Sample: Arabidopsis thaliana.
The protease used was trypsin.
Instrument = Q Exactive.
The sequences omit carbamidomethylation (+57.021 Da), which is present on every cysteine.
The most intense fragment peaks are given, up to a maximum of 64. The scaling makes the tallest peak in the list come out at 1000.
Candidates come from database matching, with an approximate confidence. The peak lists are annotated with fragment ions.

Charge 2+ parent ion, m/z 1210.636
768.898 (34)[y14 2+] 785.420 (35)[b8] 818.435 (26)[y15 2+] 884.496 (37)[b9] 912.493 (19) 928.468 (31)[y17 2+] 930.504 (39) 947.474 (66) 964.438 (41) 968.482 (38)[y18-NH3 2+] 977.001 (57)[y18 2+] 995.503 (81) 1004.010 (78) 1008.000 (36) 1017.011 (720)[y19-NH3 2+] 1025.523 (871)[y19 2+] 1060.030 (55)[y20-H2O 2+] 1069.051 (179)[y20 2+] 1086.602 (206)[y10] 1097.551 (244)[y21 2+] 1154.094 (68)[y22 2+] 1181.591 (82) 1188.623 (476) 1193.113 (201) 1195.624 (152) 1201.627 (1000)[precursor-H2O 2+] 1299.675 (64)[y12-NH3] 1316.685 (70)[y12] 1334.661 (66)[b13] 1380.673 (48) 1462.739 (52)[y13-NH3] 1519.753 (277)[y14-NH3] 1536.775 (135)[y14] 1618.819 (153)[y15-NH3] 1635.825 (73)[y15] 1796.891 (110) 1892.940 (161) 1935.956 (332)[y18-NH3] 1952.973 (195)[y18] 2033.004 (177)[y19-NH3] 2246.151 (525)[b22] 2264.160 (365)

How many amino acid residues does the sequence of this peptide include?
Residue count: 23.

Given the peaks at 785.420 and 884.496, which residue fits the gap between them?
gap=99.076; residue=valine (V); residue mass=99.068

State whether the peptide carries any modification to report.
No.

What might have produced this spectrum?
LIGSPPGYVGYTEGGQLTEAVRR - high

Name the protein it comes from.
Chaperone protein ClpC1, chloroplastic (CLPC1, Q9FI56), residues 686 to 708; number of other genes with the same peptide: 4.

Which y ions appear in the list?
y10, y12, y14, y15, y17, y18, y19, y20, y21 and y22.

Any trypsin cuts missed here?
1, namely after R22.